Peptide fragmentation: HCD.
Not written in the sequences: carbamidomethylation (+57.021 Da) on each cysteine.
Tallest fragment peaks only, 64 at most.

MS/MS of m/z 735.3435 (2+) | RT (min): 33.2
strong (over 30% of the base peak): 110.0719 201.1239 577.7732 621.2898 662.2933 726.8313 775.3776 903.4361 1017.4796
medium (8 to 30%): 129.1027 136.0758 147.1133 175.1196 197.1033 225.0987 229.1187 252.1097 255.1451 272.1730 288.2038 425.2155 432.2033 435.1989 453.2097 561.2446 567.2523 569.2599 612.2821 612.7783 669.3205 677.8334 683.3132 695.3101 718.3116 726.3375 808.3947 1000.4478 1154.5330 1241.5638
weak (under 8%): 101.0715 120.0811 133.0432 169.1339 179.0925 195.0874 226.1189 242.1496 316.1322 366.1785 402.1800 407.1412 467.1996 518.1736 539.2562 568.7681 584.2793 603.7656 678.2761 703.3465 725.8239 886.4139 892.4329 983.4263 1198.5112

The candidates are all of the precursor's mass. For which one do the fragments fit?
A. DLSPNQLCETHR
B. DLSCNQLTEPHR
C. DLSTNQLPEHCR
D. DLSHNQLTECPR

Candidate D.

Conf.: 99%
Annotated peaks: 101.0715 [Imm-Q], 110.0719 [Imm-H], 133.0432 [Imm-C(cam)], 175.1196 [y1], 197.1033 [internal-SH-CO], 201.1239 [a2], 225.0987 [internal-SH], 229.1187 [b2], 242.1496 [internal-QL], 252.1097 [internal-HN], 255.1451 [y2-NH3], 272.1730 [y2], 425.2155 [a4], 432.2033 [y3], 435.1989 [b4-H2O], 453.2097 [b4], 467.1996 [internal-SHNQ], 539.2562 [a5], 561.2446 [y4], 567.2523 [b5], 568.7681 [y9-H2O++], 569.2599 [y9-NH3++], 577.7732 [y9++], 612.2821 [y10-H2O++], 612.7783 [y10-NH3++], 621.2898 [y10++], 662.2933 [y5], 669.3205 [y11-NH3++], 677.8334 [y11++], 695.3101 [b6], 726.3375 [prec-H2O++], 726.8313 [prec-NH3++], 775.3776 [y6], 808.3947 [b7], 886.4139 [y7-NH3], 903.4361 [y7], 1000.4478 [y8-NH3], 1017.4796 [y8], 1154.5330 [y9], 1198.5112 [b10], 1241.5638 [y10]